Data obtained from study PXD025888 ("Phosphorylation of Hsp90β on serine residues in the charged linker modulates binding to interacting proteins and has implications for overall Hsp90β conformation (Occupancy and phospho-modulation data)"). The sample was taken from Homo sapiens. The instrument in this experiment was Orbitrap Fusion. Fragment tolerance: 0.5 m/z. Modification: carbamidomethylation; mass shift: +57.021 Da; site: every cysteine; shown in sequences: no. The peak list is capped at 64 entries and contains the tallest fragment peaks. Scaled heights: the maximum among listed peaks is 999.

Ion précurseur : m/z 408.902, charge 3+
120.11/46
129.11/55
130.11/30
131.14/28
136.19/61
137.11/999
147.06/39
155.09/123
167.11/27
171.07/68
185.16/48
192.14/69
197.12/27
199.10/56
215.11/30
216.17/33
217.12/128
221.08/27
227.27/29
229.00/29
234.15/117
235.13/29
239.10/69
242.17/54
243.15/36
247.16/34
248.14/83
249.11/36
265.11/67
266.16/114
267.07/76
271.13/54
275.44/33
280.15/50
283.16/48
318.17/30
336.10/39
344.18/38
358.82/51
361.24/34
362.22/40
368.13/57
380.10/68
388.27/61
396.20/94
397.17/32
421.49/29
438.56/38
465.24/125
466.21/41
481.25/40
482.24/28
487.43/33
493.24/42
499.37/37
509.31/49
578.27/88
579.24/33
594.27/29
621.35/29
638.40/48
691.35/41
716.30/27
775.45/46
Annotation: 155.09 is y1 +K(+8.01), 283.16 is y2 +Q, 396.20 is y3 +L, 509.31 is y4 +I, 638.40 is y5 +E, 775.45 is y6 +H, 716.30 is b6, 137.11 is y1-18, 266.16 is y2-17, 234.15 is b2-18, 397.17 is y3 M+1
Likeliest peptide: DK(+8.01)PTHEILQK(+8.01) (confidence 99%)
Elemental formula: C41[13C]12H89N11[15N]4O17
Monoisotopic mass: 1223.6845 Da
Backbone bonds with an ion: 6 of 9
Protein: Phosphorylase b kinase regulatory subunit beta (PHKB, Q93100)
Position in protein: 721-730
Order not fixed by the main ion series: D1-T4